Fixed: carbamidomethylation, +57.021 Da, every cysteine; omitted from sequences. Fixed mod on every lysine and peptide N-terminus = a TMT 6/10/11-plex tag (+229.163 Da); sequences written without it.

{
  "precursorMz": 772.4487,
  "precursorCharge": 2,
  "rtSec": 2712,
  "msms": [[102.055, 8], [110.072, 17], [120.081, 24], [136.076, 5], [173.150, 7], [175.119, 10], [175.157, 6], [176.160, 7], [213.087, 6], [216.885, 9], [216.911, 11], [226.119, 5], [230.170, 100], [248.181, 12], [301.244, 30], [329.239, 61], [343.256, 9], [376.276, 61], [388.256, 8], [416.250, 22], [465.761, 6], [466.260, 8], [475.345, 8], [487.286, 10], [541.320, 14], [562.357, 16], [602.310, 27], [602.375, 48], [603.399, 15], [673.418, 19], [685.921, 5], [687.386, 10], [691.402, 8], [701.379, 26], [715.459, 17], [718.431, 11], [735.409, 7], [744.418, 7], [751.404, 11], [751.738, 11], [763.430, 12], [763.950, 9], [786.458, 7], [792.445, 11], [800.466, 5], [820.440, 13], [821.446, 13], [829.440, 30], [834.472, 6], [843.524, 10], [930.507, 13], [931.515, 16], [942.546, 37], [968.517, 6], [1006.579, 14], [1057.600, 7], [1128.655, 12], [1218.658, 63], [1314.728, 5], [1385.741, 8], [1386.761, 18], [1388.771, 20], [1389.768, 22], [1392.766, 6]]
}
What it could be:
- WADVQLPEK 0.99
Molecular formula: C66[13C]8H116N14[15N]2O19
Mass error: +1.1 ppm
Intensity explained: 38%
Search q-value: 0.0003
Taxon: Rattus norvegicus
Order taken from the database: P7-E8
Labelled peaks:
m/z 102.055: imm E
m/z 230.170: cleaved tag
m/z 376.276: y1
m/z 388.256: a1
m/z 416.250: b1
m/z 487.286: b2
m/z 602.310: b3
m/z 602.375: y3
m/z 701.379: b4
m/z 715.459: y4
m/z 763.430: p-18^2
m/z 763.950: p-17^2
m/z 829.440: b5
m/z 843.524: y5
m/z 1057.600: y7
m/z 1128.655: y8

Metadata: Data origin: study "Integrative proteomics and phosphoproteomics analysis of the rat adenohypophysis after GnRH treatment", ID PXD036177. Species of origin: Rattus norvegicus. Experimental condition: material: adenohypophysis; multiplexed conditions: negative control and GnRH (gonadorelin) treated. The protease here was trypsin. Instrument = Q Exactive HF; fragmentation = HCD.